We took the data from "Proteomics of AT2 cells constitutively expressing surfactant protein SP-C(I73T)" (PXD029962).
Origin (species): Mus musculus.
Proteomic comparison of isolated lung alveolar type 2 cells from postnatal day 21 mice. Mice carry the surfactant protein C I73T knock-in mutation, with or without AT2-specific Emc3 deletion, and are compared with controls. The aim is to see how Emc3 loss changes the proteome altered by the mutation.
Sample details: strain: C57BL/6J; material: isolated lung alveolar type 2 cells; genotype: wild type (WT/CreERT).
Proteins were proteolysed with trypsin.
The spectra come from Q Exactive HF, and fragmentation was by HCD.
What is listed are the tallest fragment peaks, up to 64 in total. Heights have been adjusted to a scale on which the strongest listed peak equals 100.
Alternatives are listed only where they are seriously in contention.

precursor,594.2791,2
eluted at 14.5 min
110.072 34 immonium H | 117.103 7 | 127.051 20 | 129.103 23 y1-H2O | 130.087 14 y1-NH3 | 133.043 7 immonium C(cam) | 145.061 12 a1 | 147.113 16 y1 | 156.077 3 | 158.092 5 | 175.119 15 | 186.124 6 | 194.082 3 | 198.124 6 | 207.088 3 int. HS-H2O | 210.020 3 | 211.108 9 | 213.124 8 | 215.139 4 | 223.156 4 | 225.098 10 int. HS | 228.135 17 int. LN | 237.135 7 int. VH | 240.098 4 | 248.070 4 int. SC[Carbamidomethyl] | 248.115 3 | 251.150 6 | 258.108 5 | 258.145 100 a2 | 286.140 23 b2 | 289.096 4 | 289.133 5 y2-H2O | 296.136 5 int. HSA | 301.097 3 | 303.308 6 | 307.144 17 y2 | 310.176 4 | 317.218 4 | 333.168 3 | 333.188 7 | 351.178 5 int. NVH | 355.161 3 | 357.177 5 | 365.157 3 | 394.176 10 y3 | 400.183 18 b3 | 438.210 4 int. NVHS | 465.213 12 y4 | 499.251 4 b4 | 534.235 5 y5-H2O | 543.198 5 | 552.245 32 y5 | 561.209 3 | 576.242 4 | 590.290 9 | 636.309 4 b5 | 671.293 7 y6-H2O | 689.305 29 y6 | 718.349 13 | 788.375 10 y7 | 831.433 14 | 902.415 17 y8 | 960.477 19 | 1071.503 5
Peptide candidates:
* [Carbamidomethyl]-DLNVHSASC[Carbamidomethyl]K: fair, 75%
* other: speculative, 25%